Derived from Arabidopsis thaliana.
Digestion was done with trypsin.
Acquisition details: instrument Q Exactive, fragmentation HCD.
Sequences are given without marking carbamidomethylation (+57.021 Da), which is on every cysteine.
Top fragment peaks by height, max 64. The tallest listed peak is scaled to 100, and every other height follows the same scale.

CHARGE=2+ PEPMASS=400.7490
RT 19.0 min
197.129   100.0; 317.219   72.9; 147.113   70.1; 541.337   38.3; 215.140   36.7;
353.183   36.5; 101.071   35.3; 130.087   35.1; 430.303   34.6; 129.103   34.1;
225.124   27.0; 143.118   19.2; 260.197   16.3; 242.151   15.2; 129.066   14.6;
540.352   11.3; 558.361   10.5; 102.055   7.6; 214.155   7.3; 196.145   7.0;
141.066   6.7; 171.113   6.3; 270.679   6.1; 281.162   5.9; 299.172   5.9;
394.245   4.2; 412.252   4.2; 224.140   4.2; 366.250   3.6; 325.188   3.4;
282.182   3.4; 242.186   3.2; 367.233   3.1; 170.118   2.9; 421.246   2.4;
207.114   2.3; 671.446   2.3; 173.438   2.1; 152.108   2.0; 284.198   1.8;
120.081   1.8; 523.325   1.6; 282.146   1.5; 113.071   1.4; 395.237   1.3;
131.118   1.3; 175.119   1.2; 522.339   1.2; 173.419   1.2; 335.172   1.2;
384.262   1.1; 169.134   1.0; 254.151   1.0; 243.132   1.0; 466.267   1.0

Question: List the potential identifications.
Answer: ELQIGLK
P(correct): 0.99

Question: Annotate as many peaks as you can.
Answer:
- y3, 317.219
- y1, 147.113
- y5-NH3, 541.337
- a2, 215.140
- b3-H2O, 353.183
- Imm-Q, 101.071
- y1-NH3, 130.087
- y4, 430.303
- y1-H2O, 129.103
- b2-H2O, 225.124
- int IG-CO, 143.118
- y2, 260.197
- int LQ, 242.151
- y5, 558.361
- a1, 102.055
- int LQ-CO, 214.155
- int IG, 171.113
- int QIG, 299.172
- y2-H2O, 242.186
- y6, 671.446
- int IGL, 284.198
- b2, 243.132
- b4-H2O, 466.267

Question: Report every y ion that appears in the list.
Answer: y1, y2, y3, y4, y5 and y6.